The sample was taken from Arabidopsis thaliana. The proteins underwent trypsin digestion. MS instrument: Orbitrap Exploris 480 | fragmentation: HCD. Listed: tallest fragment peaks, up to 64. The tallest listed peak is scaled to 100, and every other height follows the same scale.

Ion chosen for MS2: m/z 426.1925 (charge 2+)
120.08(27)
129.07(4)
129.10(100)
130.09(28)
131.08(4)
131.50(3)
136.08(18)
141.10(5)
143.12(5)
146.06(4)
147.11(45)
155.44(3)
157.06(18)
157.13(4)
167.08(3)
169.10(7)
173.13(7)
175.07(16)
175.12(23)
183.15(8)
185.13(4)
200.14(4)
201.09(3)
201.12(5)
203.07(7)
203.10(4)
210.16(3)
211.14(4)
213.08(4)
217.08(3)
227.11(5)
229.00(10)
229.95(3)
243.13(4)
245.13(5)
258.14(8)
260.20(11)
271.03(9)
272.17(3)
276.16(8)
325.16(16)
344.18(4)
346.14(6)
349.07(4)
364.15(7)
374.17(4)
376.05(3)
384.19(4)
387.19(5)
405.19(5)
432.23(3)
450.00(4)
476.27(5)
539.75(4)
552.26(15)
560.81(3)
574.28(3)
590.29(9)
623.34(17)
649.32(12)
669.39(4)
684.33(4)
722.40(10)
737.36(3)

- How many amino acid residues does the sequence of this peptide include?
  The peptide is 7 residues long.

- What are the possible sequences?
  {"SDPFEEK": 0.99}

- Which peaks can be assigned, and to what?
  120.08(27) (Imm-F)
129.07(4) (unknown)
129.10(100) (y1-H2O)
130.09(28) (y1-NH3)
131.08(4) (unknown)
131.50(3) (unknown)
136.08(18) (unknown)
141.10(5) (unknown)
143.12(5) (unknown)
146.06(4) (unknown)
147.11(45) (y1)
155.44(3) (unknown)
157.06(18) (unknown)
157.13(4) (unknown)
167.08(3) (unknown)
169.10(7) (unknown)
173.13(7) (unknown)
175.07(16) (a2)
175.12(23) (unknown)
183.15(8) (unknown)
185.13(4) (unknown)
200.14(4) (unknown)
201.09(3) (unknown)
201.12(5) (unknown)
203.07(7) (b2)
203.10(4) (unknown)
210.16(3) (unknown)
211.14(4) (unknown)
213.08(4) (unknown)
217.08(3) (unknown)
227.11(5) (unknown)
229.00(10) (unknown)
229.95(3) (unknown)
243.13(4) (unknown)
245.13(5) (unknown)
258.14(8) (y2-H2O)
260.20(11) (unknown)
271.03(9) (unknown)
272.17(3) (unknown)
276.16(8) (y2)
325.16(16) (y5²⁺)
344.18(4) (unknown)
346.14(6) (unknown)
349.07(4) (unknown)
364.15(7) (unknown)
374.17(4) (internal-PFE)
376.05(3) (unknown)
384.19(4) (unknown)
387.19(5) (y3-H2O)
405.19(5) (y3)
432.23(3) (unknown)
450.00(4) (unknown)
476.27(5) (unknown)
539.75(4) (unknown)
552.26(15) (y4)
560.81(3) (unknown)
574.28(3) (unknown)
590.29(9) (unknown)
623.34(17) (unknown)
649.32(12) (y5)
669.39(4) (unknown)
684.33(4) (unknown)
722.40(10) (unknown)
737.36(3) (unknown)

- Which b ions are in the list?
  b2.

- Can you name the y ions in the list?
  y1, y2, y3, y4 and y5.